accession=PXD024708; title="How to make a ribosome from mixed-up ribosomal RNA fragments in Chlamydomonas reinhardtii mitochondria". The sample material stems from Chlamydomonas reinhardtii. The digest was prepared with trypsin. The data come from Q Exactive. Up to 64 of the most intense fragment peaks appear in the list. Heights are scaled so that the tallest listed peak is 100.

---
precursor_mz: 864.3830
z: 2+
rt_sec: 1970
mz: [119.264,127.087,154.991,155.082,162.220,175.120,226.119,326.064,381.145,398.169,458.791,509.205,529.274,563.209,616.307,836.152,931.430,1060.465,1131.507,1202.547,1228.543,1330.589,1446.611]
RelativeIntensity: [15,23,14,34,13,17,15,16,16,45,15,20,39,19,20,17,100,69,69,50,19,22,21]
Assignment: GPQDQAAEGGGGSSPQER, very strong
Mods: none; Chemical formula: C67H106N24O30; Monoisotopic mass: 1726.7507 Da; Mass error: +0.5 ppm; Cleavages seen: 9 of 17; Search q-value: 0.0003; Protein match: CRM domain-containing protein (CHLRE_14g625901v5, A0A2K3CYB2); Species: Chlamydomonas reinhardtii; Order not shown by the fragments: G1-P2, Q3-D4, G9-S13, P15-E17
Assignments:
- a2, 127.09
- b2, 155.08
- y1, 175.12
- PQ internal, 226.12
- b4-NH3, 381.15
- b4, 398.17
- b5-NH3, 509.21
- y4, 529.27
- y5, 616.31
- y10, 931.43
- y11, 1060.47
- y12, 1131.51
- y13, 1202.55
- y14, 1330.59